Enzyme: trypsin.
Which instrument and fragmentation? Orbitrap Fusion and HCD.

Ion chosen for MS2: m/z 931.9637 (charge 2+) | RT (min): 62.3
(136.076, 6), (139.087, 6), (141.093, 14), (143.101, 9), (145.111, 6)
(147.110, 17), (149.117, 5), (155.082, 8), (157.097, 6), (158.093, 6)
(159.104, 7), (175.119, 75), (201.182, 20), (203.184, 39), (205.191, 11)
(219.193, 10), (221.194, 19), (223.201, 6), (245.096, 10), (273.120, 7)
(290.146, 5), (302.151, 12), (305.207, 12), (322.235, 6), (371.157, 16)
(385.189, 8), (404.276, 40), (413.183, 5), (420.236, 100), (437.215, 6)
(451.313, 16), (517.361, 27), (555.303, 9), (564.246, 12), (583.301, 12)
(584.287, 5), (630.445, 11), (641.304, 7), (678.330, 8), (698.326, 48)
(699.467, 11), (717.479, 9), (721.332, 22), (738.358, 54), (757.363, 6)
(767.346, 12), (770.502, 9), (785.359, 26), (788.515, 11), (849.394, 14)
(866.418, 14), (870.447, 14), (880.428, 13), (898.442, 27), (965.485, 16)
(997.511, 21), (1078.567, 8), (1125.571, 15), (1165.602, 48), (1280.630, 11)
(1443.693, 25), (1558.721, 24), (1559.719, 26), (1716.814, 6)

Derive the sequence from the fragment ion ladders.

The 2+ precursor ion, m/z 931.9637, has neutral mass 1861.913 Da.

Start at 19.018 (water plus a proton) and follow the y series from the C-terminus:
y1 175.119: +156.101 = R
y2 290.146: +115.027 = D
y3 437.215: +147.069 = F
y4 584.287: +147.072 = F
y5 641.304: +57.017 = G
y6 738.358: +97.054 = P
y7 866.418: +128.060 = Q
y8 965.485: +99.067 = V
y9 1078.567: +113.082 = L/I
y10 1165.602: +87.035 = S
y11 1280.630: +115.028 = D
y12 1443.693: +163.063 = Y
End of the y ladder to MH+: 419.23 = D with the terminal +304.21

Beginning at a proton (1.007), read the b ions from the N-terminus:
b1 420.236: +419.229 = D with the terminal +304.21
b2 583.301: +163.065 = Y
b3 698.326: +115.025 = D
b4 785.359: +87.033 = S
b5 898.442: +113.083 = L/I
b6 997.511: +99.069 = V
b7 1125.571: +128.060 = Q

We match the spectrum to (+304.21)-DYDSLVQPGFFDR, calculated mass 1861.915 Da. The ladders do not distinguish L from I.

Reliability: secure
Peak identities:
136.076,immonium Y
155.082,int. PG
158.093,y1-NH3
175.119,y1
273.120,y2-NH3
290.146,y2
302.151,int. PGF
420.236,b1
437.215,y3
555.303,a2
564.246,int. PGFFD
583.301,b2
584.287,y4
641.304,y5
698.326,b3
721.332,y6-NH3
738.358,y6
757.363,a4
767.346,b4-H2O
785.359,b4
849.394,y7-NH3
866.418,y7
870.447,a5
880.428,b5-H2O
898.442,b5
965.485,y8
997.511,b6
1078.567,y9
1125.571,b7
1165.602,y10
1280.630,y11
1443.693,y12